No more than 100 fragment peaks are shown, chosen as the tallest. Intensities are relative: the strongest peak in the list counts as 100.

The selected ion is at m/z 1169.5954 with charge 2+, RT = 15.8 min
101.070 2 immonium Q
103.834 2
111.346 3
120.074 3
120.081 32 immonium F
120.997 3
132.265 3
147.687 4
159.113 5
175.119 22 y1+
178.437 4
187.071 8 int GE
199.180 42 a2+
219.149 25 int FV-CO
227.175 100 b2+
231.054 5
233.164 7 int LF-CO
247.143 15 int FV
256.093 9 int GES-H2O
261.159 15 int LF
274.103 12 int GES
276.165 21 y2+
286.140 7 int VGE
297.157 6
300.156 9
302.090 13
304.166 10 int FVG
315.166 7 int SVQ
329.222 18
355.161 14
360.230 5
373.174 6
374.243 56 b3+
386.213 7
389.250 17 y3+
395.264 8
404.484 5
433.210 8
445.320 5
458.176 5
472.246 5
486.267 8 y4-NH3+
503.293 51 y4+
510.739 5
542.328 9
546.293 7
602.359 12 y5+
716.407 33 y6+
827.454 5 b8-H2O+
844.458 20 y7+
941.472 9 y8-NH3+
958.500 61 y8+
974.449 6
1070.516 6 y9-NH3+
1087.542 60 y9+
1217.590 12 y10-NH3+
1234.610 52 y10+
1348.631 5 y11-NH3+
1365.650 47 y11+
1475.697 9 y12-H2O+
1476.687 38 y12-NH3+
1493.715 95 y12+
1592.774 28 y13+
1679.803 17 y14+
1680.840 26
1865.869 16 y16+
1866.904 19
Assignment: ILFVGESVQMFENQNVNLTR [99%]
Formula: C103H164N28O32S
Share of listed intensity explained: 82%
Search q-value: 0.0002
Precursor neutral mass: 2337.176 Da

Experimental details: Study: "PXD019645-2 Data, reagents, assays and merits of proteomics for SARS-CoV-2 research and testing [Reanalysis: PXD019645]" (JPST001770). Protease used: trypsin. The instrument in this experiment was Orbitrap Fusion Lumos.